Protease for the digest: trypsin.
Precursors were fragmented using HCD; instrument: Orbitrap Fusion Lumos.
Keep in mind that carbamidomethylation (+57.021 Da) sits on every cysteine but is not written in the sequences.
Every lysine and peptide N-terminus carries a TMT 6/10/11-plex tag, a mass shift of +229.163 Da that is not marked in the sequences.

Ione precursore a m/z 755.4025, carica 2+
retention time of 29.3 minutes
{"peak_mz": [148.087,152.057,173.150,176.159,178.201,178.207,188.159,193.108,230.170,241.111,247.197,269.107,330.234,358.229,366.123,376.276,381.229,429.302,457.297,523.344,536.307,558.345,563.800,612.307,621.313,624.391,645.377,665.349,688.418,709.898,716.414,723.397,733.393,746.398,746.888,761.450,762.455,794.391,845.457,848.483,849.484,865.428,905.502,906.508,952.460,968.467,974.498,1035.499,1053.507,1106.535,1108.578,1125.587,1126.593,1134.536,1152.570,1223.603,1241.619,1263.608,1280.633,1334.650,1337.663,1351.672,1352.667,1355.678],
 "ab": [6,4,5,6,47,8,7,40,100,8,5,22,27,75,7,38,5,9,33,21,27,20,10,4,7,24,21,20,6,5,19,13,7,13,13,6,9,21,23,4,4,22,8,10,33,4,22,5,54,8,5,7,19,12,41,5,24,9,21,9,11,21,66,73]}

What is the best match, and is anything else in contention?
1. QVTSAEECK (99%)

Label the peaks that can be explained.
intact tag at 230.170, a1 at 330.234, b1 at 358.229, y1 at 376.276, a2 at 429.302, b2 at 457.297, y2 at 536.307, b3 at 558.345, b4 at 645.377, y3 at 665.349, a5 at 688.418, b5 at 716.414, precursor-18^2+ at 746.398, precursor-17^2+ at 746.888, y4 at 794.391, b6 at 845.457, y5 at 865.428, y6 at 952.460, b7 at 974.498, y7-18 at 1035.499, y7 at 1053.507, a8 at 1106.535, b8 at 1134.536, y8 at 1152.570

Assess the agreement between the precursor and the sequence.
The theoretical m/z is 755.4028, which gives an error of -0.4 ppm.

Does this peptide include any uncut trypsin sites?
Missed sites: 0.

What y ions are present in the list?
y1, y2, y3, y4, y5, y6, y7 and y8.